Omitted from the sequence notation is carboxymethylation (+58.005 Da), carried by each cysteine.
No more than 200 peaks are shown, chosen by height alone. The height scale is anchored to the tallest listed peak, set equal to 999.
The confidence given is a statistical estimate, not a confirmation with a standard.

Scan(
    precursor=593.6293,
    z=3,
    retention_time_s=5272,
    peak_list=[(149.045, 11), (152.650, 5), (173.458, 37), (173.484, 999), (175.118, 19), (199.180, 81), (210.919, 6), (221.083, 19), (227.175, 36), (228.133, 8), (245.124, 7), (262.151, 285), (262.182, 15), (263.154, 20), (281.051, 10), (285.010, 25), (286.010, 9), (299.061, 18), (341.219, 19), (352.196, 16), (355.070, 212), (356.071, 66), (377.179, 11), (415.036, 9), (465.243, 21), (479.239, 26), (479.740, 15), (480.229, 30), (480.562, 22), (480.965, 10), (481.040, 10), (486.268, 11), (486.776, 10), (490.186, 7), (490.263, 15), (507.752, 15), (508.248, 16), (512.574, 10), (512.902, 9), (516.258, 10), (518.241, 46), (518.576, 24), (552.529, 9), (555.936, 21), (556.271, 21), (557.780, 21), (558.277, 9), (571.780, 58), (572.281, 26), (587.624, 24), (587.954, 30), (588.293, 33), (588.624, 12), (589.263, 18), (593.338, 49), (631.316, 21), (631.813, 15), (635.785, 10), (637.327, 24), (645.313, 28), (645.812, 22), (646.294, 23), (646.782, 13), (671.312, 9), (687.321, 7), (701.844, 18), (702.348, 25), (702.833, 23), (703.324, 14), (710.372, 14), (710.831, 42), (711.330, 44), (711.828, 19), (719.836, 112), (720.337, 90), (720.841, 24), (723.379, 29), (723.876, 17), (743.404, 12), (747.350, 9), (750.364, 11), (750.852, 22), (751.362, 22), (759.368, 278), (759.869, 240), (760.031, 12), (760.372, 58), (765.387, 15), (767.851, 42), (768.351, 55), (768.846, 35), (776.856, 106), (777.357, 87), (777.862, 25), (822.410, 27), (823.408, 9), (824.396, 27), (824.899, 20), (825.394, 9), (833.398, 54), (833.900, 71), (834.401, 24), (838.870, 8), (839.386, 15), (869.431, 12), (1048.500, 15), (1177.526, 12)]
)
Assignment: ILNPAAIPEGQFIDSR with a calcium ion in place of two protons (+37.947 Da) (unlocalised)
Confidence in the match: highly likely
Observed mass: 1777.866 Da
Annotated peaks: 175.118 y1+ | 199.180 a2+ | 227.175 b2+ | 245.124 y2-NH3+ | 262.151 y2+ | 263.154 y2+ isotope | 341.219 b3+ | 377.179 y3+ | 480.229 y13+++ | 480.562 y13+++ isotope | 490.263 y4+ | 518.241 y14+++ | 518.576 y14+++ isotope | 555.936 y15+++ | 556.271 y15+++ isotope | 587.624 parent-H2O+++ | 587.954 parent-NH3+++ | 588.293 parent-NH3+++ isotope | 588.624 parent-NH3+++ 2nd isotope | 635.785 y11++ | 637.327 y5+ | 671.312 y12++ | 710.831 y13-H2O++ | 711.330 y13-NH3++ | 711.828 y13-NH3++ isotope | 719.836 y13++ | 720.337 y13++ isotope | 720.841 y13++ 2nd isotope | 765.387 y6+ | 767.851 y14-H2O++ | 768.351 y14-NH3++ | 768.846 y14-NH3++ isotope | 776.856 y14++ | 777.357 y14++ isotope | 777.862 y14++ 2nd isotope | 822.410 y7+ | 823.408 y7+ isotope | 824.396 y15-H2O++ | 824.899 y15-H2O++ isotope | 825.394 y15-H2O++ 2nd isotope | 833.398 y15++ | 833.900 y15++ isotope | 834.401 y15++ 2nd isotope

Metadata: Sample organism: Sus scrofa. Recorded for this sample: material: vocal fold; treatment: decellularized. Digestion protease: trypsin. The data come from Orbitrap Fusion.